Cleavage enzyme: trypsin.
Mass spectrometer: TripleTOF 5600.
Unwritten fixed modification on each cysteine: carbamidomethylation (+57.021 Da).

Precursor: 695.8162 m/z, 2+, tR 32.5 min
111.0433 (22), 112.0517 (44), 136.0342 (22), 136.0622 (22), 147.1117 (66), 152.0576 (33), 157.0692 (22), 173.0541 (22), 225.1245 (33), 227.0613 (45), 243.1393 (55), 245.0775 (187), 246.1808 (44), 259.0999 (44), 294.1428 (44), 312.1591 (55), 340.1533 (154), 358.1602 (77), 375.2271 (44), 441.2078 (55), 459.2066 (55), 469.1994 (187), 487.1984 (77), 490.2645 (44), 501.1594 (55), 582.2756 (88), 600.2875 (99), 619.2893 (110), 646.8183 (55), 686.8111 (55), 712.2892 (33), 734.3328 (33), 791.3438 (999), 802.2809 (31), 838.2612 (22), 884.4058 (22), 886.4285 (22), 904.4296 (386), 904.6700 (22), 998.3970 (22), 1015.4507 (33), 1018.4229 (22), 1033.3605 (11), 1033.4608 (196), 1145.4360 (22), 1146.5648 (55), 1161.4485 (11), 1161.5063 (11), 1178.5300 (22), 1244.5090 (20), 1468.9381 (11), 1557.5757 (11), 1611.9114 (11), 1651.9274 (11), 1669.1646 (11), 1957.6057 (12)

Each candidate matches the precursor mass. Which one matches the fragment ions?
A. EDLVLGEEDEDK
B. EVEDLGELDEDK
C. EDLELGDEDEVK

EDLELGDEDEVK, option C.

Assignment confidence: high
Identified fragments: {"y1": 147.1117, "internal-GD": 173.0541, "b2": 245.0775, "y2": 246.1808, "b3-H2O": 340.1533, "b3": 358.1602, "y3": 375.2271, "a4": 459.2066, "b4-H2O": 469.1994, "b4": 487.1984, "b5-H2O": 582.2756, "b5": 600.2875, "y5": 619.2893, "precursor-H2O^2+": 686.8111, "y6": 734.3328, "y7": 791.3438, "y8-H2O": 886.4285, "y8": 904.4296, "b9-H2O": 998.3970, "y9-H2O": 1015.4507, "y9": 1033.4608, "b10": 1145.4360, "y10": 1146.5648, "b11": 1244.5090}